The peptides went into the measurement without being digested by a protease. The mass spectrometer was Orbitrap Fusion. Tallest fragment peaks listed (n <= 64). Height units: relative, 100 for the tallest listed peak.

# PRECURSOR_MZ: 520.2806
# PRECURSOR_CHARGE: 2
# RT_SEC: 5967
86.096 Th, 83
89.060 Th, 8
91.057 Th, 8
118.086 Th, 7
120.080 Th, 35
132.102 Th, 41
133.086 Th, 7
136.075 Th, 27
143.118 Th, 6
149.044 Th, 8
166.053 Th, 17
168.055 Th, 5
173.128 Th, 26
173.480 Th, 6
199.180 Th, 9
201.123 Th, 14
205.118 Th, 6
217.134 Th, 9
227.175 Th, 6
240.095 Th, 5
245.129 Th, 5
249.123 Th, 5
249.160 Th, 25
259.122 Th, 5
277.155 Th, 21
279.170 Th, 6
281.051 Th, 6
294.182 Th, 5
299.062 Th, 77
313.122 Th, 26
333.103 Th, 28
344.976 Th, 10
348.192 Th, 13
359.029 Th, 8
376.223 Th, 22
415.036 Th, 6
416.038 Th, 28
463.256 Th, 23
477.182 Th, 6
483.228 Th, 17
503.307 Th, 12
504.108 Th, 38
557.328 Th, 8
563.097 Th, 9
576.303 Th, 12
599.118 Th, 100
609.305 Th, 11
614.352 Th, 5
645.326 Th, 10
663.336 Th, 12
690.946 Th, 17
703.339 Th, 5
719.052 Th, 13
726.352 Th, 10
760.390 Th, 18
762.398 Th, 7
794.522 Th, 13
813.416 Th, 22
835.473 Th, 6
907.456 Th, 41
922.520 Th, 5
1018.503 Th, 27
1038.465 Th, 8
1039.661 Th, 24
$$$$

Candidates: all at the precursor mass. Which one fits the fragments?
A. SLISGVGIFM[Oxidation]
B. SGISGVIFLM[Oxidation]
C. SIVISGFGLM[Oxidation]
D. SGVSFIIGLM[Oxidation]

A fits best.

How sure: 0.98
Peak annotations:
y1: 166.05
y2: 313.12
y4: 483.23
y7: 726.35
b2: 201.12
b6: 557.33
b7: 614.35
y2-CH4SO: 249.12
a2: 173.13
imm. L/I: 86.10
imm. F: 120.08